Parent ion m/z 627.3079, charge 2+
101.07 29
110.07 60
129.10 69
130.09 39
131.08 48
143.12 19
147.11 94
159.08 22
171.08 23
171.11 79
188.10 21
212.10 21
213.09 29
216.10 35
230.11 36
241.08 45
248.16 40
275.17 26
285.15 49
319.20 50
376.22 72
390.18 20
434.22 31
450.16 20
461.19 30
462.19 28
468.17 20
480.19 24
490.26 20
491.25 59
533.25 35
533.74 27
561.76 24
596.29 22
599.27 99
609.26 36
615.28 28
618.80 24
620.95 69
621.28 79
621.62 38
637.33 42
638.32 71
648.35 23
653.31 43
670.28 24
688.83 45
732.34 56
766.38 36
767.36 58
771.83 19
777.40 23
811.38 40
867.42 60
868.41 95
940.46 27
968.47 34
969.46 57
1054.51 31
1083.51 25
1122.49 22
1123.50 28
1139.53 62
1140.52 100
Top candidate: IGNTTEFN[Deamidated]TQK (leaning); IGN[Deamidated]TTEFNTQK (doubtful)
Positional isomers that this scan does not fully resolve.
From protein: Flagellin (KB449_35815, A0ABT6TU15); Observed mass: 1252.601 Da
Explained peaks (best match):
- imm. Q, 101.07
- y1-H2O, 129.10
- y1-NH3, 130.09
- a2, 143.12
- y1, 147.11
- b2, 171.11
- internal NT-CO, 188.10
- internal TQ-H2O, 212.10
- internal NT, 216.10
- internal TQ, 230.11
- y2, 275.17
- b3, 285.15
- y3, 376.22
- y4, 491.25
- y9-H2O++, 533.25
- y9-NH3++, 533.74
- y10-H2O++, 561.76
- b6-NH3, 599.27
- precursor-NH3++, 618.80
- y5-NH3, 621.28
- y5, 638.32
- y6, 767.36
- y7, 868.41
- y8, 969.46
- y9, 1083.51
- y10-H2O, 1122.49
- y10-NH3, 1123.50
- y10, 1140.52

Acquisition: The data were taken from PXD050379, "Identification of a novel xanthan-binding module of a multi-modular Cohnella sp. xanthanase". The sample material stems from Cohnella sp. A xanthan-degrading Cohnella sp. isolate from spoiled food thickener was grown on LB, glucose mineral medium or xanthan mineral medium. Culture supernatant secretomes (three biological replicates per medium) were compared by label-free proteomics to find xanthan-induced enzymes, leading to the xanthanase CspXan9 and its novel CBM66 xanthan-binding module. Experimental condition: strain: 56 VKM B-36720; genome: JAZDQE000000000; material: culture supernatant (secretome); extract: in-gel tryptic digest. Protease used: trypsin. Which instrument and fragmentation? Q Exactive HF and HCD.